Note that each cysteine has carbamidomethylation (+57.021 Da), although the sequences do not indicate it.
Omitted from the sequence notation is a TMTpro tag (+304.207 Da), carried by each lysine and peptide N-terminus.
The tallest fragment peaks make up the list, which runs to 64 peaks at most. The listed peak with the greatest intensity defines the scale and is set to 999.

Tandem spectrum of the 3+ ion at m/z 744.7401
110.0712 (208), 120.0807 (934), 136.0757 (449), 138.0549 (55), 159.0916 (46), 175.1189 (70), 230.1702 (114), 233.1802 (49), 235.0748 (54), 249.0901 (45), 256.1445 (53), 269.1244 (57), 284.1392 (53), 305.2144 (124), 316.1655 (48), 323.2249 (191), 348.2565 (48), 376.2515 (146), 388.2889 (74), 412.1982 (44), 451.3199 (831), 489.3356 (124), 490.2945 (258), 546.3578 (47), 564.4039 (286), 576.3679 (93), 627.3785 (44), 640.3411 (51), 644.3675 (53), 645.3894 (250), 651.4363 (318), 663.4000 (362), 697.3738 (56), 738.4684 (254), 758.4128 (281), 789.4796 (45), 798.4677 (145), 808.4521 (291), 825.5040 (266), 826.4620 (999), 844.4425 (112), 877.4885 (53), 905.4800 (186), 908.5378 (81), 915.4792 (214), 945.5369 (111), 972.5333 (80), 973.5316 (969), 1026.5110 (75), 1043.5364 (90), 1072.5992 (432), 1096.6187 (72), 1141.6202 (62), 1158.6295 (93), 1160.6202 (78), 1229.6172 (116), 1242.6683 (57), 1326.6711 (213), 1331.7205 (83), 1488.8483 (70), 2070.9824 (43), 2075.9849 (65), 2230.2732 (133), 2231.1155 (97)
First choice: AISSYFVSTM(+15.99)SSSIK
Confidence: 99%
Molecular formula: C87[13C]14H164N18[15N]4O31S
Monoisotopic mass: 2231.2005 Da
Bond coverage: 13 of 14
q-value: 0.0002
Species: Rattus norvegicus
Neutral mass: 2231.198 Da
Fragment annotation: 120.0807 -> imm. F, 136.0757 -> imm. Y, 235.0748 -> int. M(+15.99)S, 249.0901 -> int. TM(+15.99), 305.2144 -> cleaved tag, 348.2565 -> a(1), 376.2515 -> b(1), 451.3199 -> y(1), 489.3356 -> b(2), 564.4039 -> y(2), 576.3679 -> b(3), 645.3894 -> b(4)-18, 651.4363 -> y(3), 663.4000 -> b(4), 738.4684 -> y(4), 798.4677 -> a(5), 808.4521 -> b(5)-18, 825.5040 -> y(5), 826.4620 -> b(5), 908.5378 -> y(6)-64, 945.5369 -> a(6), 972.5333 -> y(6), 973.5316 -> b(6), 1072.5992 -> b(7), 1096.6187 -> y(8)-64, 1141.6202 -> b(8)-18, 1160.6202 -> y(8), 1242.6683 -> b(9)-18

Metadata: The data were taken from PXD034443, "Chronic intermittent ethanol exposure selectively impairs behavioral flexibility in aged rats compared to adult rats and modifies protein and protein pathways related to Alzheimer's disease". The sample under study is from Rattus norvegicus. Sample conditions: material: hippocampus; time: young adult (8 weeks old at start); tmt mix: ethanol gavage and water gavage rats; fraction: 17. Cleaved with trypsin. Acquisition was done on Q Exactive HF.